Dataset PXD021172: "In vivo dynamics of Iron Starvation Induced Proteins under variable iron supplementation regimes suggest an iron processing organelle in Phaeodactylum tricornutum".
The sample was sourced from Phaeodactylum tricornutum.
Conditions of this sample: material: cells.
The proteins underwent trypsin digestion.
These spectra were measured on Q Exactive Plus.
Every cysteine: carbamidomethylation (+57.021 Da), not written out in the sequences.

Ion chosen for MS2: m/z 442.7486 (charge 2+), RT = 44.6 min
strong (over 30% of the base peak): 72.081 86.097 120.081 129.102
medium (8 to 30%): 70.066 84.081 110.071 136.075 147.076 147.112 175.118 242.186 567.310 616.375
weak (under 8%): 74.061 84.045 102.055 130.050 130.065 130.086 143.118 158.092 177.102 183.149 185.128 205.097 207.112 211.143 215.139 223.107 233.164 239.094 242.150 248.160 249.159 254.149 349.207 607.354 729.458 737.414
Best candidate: FGIAFTTK
Assignment confidence: 0.99
PTMs: none; Formula: C43H65N9O11; Theoretical neutral mass: 883.4804 Da; Precursor mass error: +2.6 ppm; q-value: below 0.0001; Organism: Phaeodactylum tricornutum; Neutral mass: 883.483 Da; Order taken from the database: A4-F5
Peak labels: 147.112 (y1), 248.160 (y2), 349.207 (y3), 567.310 (y5), 737.414 (y7), 205.097 (b2), 129.102 (y1-18), 130.086 (y1-17), 177.102 (a2), 185.128 (internal IA), 242.150 (internal GIA), 74.061 (immonium T), 84.081 (immonium K-17), 86.097 (immonium L/I), 120.081 (immonium F)